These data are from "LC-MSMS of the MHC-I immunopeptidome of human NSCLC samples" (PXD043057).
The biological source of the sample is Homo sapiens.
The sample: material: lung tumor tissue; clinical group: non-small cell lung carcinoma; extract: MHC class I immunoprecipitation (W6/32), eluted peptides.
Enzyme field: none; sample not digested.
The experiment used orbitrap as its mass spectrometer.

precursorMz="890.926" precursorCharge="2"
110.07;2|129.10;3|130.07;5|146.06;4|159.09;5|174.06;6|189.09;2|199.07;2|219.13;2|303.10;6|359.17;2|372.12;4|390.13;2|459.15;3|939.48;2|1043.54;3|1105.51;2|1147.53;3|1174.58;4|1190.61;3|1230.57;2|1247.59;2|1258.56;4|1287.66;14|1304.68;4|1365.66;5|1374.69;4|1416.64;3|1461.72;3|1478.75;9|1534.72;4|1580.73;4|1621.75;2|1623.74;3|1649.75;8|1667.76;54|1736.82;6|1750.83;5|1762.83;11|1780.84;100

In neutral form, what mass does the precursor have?
That works out to 1779.837 Da: (m/z − 1.00728) × 2.

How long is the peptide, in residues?
Peptide length = 14 residues.

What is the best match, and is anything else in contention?
  (+42.01)-MESSPFNRRQWTSL	high

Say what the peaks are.
146.06 (a1), 159.09 (imm(W)), 174.06 (b1), 219.13 (y2), 303.10 (b2), 359.17 (int. PFN), 372.12 (b3-H2O), 390.13 (b3), 459.15 (b4-H2O), 1043.54 (y8-NH3), 1147.53 (b9), 1190.61 (y9-NH3), 1258.56 (b10-NH3), 1287.66 (y10-NH3), 1304.68 (y10), 1374.69 (y11-NH3), 1461.72 (y12-NH3), 1478.75 (y12), 1621.75 (a13), 1649.75 (b13), 1780.84 (prec)

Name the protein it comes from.
LIM domain and actin-binding protein 1 (LIMA1, Q9UHB6), residues 1 to 14.